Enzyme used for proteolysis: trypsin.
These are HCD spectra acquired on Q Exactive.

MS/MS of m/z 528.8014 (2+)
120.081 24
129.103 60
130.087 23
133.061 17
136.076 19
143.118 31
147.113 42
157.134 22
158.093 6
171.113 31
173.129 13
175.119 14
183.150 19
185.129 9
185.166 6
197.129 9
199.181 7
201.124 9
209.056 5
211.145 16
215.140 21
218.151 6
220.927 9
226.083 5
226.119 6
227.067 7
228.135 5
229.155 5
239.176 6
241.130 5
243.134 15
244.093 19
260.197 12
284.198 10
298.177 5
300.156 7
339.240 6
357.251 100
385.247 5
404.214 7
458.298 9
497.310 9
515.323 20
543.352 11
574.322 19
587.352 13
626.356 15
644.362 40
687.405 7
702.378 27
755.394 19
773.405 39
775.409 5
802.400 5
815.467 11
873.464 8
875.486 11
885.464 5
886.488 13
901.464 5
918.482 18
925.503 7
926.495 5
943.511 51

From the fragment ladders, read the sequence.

Neutral mass 1055.588 Da (precursor m/z 528.8014, 2+).

y ions read from the C-terminal end; the starting point is water plus a proton (19.018):
y1 147.113: +128.095 = K
y2 260.197: +113.084 = L/I
y3 357.251: +97.054 = P
y4 458.298: +101.047 = T
y5 515.323: +57.025 = G
y6 644.362: +129.039 = E
y7 773.405: +129.043 = E
y8 886.488: +113.083 = L/I
y9 943.511: +57.023 = G
The last y ion falls 113.08 short of MH+, which corresponds to L/I

b series, read from the N-terminus, starting from a proton (1.007):
b2 171.113: +170.106 = tentatively A + V, or G + L/I, order unknown
b3 284.198: +113.085 = L/I

The matched sequence, LGLEEGTPLK, has a theoretical mass of 1055.586 Da. Telling L from I takes more than these masses.

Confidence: firm, 99%
Fragment ions: {"y1-H2O": 129.10, "y1-NH3": 130.09, "a2": 143.12, "y1": 147.11, "b2": 171.11, "internal PL-CO": 183.15, "internal PL": 211.15, "internal LE-CO": 215.14, "internal LE": 243.13, "y2": 260.20, "b3": 284.20, "internal GLE": 300.16, "y3-H2O": 339.24, "y3": 357.25, "y4": 458.30, "y5-H2O": 497.31, "y5": 515.32, "y6-H2O": 626.36, "y6": 644.36, "y7-H2O": 755.39, "y7": 773.41, "y8": 886.49, "y9-H2O": 925.50, "y9": 943.51}